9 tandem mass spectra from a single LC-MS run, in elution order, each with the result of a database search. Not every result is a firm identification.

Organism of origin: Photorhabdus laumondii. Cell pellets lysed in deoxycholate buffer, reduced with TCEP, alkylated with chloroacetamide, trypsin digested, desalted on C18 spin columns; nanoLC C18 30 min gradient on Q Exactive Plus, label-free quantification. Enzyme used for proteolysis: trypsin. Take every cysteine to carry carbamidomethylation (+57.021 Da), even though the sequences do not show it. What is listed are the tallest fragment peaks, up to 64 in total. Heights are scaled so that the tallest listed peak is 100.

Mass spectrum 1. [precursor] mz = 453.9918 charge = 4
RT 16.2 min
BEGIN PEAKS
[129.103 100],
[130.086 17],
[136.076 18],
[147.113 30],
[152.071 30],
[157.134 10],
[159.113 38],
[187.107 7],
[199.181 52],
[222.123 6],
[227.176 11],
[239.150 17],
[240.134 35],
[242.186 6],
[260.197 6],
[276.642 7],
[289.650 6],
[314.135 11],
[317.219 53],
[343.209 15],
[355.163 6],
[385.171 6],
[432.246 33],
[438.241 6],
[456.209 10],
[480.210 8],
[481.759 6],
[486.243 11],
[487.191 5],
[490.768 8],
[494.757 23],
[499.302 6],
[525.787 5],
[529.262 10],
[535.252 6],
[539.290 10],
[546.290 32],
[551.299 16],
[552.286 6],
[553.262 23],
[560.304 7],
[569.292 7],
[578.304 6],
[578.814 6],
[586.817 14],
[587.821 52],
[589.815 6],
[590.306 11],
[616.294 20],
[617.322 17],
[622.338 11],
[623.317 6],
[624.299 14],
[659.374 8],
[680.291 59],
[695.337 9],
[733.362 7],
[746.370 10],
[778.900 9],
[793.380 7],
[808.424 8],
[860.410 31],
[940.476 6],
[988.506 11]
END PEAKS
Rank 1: unknown

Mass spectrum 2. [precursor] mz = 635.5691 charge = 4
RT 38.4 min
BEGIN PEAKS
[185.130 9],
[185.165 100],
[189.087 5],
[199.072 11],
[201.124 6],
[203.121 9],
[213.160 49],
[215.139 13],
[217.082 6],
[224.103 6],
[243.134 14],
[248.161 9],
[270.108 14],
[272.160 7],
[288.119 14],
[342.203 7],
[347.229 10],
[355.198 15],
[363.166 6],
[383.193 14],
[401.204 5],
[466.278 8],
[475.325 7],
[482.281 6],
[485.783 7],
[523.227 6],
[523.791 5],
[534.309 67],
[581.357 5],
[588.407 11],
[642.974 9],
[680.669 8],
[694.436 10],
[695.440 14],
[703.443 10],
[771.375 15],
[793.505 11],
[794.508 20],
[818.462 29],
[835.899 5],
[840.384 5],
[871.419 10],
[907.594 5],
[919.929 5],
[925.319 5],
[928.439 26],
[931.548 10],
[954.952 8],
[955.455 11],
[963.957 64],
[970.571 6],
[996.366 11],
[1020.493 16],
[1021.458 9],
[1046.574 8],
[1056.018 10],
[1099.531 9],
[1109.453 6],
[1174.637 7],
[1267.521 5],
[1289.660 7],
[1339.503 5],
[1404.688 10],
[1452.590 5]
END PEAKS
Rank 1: no reliable match
Several fragments fit a peptide of similar m/z: VLESAIANAEHNDGADIDDLKVTK (4+), giving b2 (213.160), y2 (248.161), b3 (342.203), y3 (347.229), y4 (475.325), y5 (588.407), y6 (703.443), y7 (818.462), y8 (931.548), y9 (1046.574), y11 (1174.637), y12 (1289.660)

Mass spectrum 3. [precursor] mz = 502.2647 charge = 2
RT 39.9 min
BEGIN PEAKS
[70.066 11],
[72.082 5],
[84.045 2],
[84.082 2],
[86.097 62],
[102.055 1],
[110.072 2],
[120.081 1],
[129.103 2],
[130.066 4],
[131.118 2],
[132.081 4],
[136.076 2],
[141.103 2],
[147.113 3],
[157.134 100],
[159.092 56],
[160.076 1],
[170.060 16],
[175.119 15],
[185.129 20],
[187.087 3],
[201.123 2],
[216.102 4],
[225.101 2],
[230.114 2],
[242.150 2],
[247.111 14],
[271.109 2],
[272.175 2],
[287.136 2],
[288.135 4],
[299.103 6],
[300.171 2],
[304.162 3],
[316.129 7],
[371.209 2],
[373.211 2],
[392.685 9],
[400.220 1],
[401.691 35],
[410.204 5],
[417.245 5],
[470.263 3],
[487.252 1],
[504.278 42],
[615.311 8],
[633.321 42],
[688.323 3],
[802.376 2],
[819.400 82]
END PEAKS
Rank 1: unidentified

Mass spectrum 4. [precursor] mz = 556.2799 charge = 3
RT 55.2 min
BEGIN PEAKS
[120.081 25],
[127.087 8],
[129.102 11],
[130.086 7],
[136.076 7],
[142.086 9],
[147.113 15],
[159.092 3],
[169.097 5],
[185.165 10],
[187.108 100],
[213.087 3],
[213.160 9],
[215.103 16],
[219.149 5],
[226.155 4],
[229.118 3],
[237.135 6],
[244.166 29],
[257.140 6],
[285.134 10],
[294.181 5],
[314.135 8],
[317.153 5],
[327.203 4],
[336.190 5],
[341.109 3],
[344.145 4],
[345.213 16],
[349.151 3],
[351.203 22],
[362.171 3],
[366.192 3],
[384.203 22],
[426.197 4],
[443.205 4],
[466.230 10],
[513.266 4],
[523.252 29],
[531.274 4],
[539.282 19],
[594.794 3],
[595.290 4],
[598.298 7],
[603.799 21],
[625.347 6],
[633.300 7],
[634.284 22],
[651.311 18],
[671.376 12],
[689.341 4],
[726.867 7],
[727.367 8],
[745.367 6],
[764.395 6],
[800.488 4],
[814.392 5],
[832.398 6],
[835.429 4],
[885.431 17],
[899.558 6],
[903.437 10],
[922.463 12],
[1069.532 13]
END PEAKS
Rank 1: no peptide assigned

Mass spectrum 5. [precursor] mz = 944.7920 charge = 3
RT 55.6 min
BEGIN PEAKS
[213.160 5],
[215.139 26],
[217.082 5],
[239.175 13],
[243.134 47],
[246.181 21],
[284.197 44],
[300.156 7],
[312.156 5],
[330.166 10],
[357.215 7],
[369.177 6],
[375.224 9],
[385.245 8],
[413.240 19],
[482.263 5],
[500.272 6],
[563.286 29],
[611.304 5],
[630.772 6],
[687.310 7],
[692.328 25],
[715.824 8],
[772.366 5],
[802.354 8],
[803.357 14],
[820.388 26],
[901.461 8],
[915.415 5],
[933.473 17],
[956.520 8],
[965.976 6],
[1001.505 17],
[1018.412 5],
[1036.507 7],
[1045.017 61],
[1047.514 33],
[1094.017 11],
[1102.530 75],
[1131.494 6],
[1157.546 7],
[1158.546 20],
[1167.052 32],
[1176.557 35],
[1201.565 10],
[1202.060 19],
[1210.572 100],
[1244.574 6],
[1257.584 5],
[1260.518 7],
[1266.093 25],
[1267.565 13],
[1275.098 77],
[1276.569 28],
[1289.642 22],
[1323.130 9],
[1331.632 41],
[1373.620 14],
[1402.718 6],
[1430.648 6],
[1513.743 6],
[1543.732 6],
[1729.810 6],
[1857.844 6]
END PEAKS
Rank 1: none found

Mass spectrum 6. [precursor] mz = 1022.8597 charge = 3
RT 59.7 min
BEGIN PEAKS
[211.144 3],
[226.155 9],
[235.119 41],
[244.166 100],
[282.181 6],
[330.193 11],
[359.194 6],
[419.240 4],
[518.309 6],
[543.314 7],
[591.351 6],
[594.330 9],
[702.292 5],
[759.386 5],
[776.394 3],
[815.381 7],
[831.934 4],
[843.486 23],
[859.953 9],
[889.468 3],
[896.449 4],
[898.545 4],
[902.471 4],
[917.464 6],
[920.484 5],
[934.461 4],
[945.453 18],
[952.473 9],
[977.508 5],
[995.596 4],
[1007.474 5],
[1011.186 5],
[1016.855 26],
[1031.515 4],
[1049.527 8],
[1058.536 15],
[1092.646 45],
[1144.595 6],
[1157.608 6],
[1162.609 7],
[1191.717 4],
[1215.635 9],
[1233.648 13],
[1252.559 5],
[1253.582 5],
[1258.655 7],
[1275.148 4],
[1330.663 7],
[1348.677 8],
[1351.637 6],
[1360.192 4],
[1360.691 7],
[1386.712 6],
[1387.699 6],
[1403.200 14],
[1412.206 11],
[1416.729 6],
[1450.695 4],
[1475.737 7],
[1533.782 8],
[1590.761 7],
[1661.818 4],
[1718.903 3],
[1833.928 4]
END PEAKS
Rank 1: no reliable match
Several fragments fit a peptide of similar m/z: DVGSPPATQVPPPPIPVFTK (2+), giving y5 (591.351), y8 (898.545), b10 (952.473), y9 (995.596), b11 (1049.527), y10 (1092.646), y11 (1191.717)

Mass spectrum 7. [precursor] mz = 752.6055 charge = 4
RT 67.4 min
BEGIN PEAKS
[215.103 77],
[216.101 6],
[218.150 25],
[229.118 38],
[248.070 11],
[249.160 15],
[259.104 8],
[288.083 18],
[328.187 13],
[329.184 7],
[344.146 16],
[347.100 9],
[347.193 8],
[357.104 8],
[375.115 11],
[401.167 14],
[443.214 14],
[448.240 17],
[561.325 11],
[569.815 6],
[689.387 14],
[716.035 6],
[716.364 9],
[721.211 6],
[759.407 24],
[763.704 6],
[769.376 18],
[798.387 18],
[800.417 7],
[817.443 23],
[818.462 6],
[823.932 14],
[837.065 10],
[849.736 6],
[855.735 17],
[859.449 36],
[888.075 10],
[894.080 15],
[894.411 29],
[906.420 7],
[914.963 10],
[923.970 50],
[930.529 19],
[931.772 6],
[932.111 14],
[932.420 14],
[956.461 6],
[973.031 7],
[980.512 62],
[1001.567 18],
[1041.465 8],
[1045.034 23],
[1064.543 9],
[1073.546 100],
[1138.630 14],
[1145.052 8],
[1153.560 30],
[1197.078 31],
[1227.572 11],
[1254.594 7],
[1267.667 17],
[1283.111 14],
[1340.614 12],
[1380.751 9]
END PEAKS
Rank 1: unassigned

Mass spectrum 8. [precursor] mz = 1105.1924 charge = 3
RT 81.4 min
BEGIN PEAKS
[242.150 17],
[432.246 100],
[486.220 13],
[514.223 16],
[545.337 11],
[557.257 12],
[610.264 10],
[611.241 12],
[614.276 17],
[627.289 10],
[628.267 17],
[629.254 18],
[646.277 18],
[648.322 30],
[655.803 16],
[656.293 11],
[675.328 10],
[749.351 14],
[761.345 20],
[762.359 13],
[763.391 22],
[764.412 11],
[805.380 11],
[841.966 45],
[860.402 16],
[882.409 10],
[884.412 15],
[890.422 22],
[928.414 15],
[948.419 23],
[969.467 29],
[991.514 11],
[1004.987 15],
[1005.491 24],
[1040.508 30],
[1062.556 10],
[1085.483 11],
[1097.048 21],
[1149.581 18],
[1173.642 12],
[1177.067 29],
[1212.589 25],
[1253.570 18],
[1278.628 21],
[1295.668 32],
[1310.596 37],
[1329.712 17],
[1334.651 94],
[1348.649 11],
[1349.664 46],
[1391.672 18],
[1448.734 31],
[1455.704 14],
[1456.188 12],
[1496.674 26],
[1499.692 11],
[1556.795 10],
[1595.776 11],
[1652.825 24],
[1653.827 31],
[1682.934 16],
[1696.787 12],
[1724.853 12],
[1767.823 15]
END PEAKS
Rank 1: none found

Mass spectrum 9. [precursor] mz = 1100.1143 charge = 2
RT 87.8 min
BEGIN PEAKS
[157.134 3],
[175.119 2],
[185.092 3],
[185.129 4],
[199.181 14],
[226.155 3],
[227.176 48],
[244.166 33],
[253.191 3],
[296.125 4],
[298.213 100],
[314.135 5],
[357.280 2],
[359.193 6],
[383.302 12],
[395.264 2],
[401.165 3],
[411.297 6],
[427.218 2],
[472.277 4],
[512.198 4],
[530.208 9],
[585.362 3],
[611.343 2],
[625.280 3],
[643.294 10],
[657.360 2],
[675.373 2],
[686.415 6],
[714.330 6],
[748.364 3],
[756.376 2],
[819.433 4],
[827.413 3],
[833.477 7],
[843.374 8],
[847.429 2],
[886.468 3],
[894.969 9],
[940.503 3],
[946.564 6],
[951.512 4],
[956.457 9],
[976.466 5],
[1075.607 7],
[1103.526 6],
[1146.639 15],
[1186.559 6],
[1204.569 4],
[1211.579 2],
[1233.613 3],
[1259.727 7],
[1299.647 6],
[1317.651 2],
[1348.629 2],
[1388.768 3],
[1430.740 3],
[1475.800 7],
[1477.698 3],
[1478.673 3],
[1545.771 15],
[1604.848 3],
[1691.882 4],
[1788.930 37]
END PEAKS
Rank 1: no peptide assigned